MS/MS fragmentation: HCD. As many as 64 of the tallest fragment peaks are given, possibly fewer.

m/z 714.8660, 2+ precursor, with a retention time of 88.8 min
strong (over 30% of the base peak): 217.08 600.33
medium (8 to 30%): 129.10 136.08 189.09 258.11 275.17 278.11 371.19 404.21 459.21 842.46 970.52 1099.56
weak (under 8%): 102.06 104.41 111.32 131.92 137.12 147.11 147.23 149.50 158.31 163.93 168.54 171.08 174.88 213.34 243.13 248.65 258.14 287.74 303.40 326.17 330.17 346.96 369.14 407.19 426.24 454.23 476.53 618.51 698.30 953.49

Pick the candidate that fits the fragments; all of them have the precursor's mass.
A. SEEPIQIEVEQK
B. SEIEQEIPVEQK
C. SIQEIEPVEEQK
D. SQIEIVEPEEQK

SEIEQEIPVEQK (B).

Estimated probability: 0.99
Peak annotations: {"102.06": "E immonium", "129.10": "y1-18", "147.11": "y1", "189.09": "a2", "217.08": "b2", "243.13": "EI internal", "258.11": "EQ internal", "258.14": "y2-17", "275.17": "y2", "326.17": "PVE internal", "330.17": "b3", "371.19": "IEQ internal", "404.21": "y3", "454.23": "PVEQ internal", "459.21": "b4", "600.33": "y5", "698.30": "b6-18", "842.46": "y7", "953.49": "y8-17", "970.52": "y8", "1099.56": "y9"}